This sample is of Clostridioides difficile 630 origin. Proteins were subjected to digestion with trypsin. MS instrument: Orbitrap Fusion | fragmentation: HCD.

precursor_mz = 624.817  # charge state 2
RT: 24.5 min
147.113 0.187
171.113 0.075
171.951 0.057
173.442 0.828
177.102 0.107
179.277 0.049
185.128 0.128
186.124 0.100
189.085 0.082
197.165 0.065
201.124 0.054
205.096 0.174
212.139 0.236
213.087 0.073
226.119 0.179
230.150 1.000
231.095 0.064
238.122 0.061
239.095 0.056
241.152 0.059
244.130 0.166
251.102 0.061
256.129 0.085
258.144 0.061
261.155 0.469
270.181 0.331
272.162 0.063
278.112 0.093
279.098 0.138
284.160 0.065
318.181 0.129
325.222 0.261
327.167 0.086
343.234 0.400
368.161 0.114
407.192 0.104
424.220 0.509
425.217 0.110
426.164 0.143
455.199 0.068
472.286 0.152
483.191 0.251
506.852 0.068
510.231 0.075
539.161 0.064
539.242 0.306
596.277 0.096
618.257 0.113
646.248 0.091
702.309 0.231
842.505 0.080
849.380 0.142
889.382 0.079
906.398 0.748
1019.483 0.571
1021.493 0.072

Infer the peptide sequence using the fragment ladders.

From precursor m/z 624.817 and charge 2+, the neutral mass comes to 1247.619 Da.

The y-ion series, read from the C-terminus, with a start of 19.018 (water plus a proton):
y1 147.113: +128.095 = K
y2 261.155: +114.042 = N
y3 424.220: +163.065 = Y
y4 539.242: +115.022 = D
y5 702.309: +163.067 = Y
y6 849.380: +147.071 = F
y7 906.398: +57.018 = G
y8 1019.483: +113.085 = L/I
From the last y ion to the intact peptide (MH+): 229.14 = a gap that could be K + T

Start at 1.007 (a proton) and follow the b series from the N-terminus:
b2 230.150: +229.143 = a gap that could be K + T
b3 343.234: +113.084 = L/I

Reading, N- to C-terminus: <gap 229.143>LGFYDYNK (unresolved stretches are given as masses). I and L are not distinguished.

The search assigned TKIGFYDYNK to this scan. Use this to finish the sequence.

229.143 = TK (calculated 229.143)
The whole peptide comes to 1247.619 Da, against 1247.619 measured.

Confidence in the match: 99%
Marked peaks: 230.150: b2, 906.398: y7, 1019.483: y8, 424.220: y3, 261.155: y2, 343.234: b3, 539.242: y4, 325.222: b3-H2O, 483.191: internal GFYD, 212.139: b2-H2O, 702.309: y5, 147.113: y1, 205.096: internal GF, 244.130: y2-NH3, 426.164: internal FYD, 849.380: y6, 279.098: internal YD, 318.181: internal IGF, 368.161: internal GFY, 177.102: internal GF-CO, 407.192: y3-NH3, 278.112: internal YN, 171.113: internal IG, 251.102: internal YD-CO